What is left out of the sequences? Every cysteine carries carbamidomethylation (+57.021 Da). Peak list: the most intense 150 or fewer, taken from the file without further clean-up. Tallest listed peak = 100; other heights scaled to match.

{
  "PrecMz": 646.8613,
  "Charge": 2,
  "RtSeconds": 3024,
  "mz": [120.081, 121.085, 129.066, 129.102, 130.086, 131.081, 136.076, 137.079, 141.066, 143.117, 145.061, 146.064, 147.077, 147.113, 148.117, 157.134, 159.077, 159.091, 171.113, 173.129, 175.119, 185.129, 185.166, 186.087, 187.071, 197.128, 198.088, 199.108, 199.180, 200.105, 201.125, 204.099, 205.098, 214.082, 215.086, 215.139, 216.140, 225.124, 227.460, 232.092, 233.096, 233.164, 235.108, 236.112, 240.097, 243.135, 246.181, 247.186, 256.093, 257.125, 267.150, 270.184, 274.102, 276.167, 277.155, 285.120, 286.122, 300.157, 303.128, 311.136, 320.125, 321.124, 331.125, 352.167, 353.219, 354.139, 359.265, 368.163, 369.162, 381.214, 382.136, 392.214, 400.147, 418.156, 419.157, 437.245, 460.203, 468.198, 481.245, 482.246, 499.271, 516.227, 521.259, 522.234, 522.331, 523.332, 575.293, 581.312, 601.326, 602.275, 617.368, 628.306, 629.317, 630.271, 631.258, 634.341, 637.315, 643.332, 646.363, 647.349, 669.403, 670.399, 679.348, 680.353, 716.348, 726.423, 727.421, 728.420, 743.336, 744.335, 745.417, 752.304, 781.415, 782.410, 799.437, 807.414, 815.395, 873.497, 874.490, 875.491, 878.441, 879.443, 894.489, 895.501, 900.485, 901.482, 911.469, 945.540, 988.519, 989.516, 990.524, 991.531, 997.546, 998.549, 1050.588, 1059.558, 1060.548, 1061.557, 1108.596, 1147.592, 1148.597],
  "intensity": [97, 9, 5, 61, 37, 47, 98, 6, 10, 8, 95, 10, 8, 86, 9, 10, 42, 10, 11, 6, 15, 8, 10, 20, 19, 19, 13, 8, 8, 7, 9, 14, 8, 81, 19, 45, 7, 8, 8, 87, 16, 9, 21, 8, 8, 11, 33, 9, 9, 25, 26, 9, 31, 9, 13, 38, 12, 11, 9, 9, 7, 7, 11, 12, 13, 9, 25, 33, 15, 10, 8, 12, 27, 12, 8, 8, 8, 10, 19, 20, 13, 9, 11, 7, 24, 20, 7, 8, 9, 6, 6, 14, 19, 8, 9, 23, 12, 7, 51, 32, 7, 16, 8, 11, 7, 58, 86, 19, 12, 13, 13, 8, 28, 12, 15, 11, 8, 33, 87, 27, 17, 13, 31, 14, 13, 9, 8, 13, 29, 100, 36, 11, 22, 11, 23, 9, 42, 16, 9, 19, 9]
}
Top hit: ELGVIFIESSAK
Reliability: secure, 99%
Theoretical neutral mass: 1291.7024 Da; Error: +4.4 ppm; Share of listed intensity explained: 19%; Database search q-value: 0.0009; Measured neutral mass: 1291.708 Da
Ions assigned:
F immonium: 120.081
F immonium 13C: 121.085
y1-H2O: 129.102
y1-NH3: 130.086
y1: 147.113
y1 13C: 148.117
y2-NH3: 201.125
a2: 215.139
a2 13C: 216.140
b2-H2O: 225.124
b2: 243.135
b3: 300.157
b4-H2O: 381.214
y4: 392.214
y5: 521.259
y6: 634.341
y7: 781.415
y8: 894.489
b9: 988.519
y10: 1050.588

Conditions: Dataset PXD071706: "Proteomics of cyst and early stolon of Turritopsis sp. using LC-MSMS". Cysts and early stolons lysed, reduced/alkylated, proteolytically digested and cleaned up; label-free LC-MS/MS on an Orbitrap instrument; data processed in Proteome Discoverer. Recorded for this sample: organism: Turritopsis sp; material: early stolon; treatment: mechanical injury. Enzyme used for proteolysis: trypsin. Run on LTQ Orbitrap, fragmented with HCD.